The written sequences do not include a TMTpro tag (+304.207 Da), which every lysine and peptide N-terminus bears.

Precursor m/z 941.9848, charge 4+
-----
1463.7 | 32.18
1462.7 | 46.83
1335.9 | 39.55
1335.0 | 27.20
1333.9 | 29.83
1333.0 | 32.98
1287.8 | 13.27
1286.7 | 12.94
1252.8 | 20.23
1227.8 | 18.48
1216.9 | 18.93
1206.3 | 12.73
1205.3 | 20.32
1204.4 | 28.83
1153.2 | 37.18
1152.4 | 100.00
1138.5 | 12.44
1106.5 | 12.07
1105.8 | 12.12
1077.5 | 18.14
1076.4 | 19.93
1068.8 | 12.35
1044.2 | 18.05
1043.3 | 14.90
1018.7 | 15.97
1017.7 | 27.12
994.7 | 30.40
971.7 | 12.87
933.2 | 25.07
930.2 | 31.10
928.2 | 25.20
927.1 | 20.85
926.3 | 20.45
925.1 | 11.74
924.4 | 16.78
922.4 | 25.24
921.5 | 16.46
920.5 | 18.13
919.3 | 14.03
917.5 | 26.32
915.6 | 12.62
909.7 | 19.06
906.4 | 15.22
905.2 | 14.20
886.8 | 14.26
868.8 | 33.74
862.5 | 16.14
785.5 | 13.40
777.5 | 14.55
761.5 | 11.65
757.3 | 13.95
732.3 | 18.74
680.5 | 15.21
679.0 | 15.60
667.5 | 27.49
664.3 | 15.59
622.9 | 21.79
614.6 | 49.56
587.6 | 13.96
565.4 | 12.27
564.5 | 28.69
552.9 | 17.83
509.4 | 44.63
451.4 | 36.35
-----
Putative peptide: EEEGLANGSAAEPAM[Oxidation]PNTYGVEPLPQEVLK [fairly high, 90%]
Monoisotopic mass: 3763.9112 Da; Precursor error: -0.3 ppm; Intensity explained: 37%; Protein: DNA replication licensing factor MCM2 (MCM2, P49736); Residues: 692-721; Observed mass: 3763.910 Da
Identified fragments:
451.4 → y1
509.4 → y6++
564.5 → y2
565.4 → y2 M+1
614.6 → y8++
664.3 → a3
679.0 → y9++
862.5 → b5
920.5 → y5
994.7 → y15++
1017.7 → y6
1018.7 → y6 M+1
1152.4 → y18++
1216.9 → y19++
1227.8 → y8
1287.8 → y21++
1462.7 → b12
1463.7 → b12 M+1

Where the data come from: Taxonomy: Homo sapiens. HEK293T cells were subjected to Torin1 treatment or withdrawal of single amino acids, and newly synthesized proteins were labelled with azidohomoalanine, enriched on streptavidin and quantified by TMTpro 16plex. Conditions of this sample: strain: HEK293T; material: cultured cells; extract: AHA-labelled newly synthesized proteins, streptavidin enrichment. The protease here was trypsin. Spectra were recorded on Orbitrap Fusion Lumos using CID fragmentation. Low-resolution MS/MS; allow 0.5 m/z on fragment masses.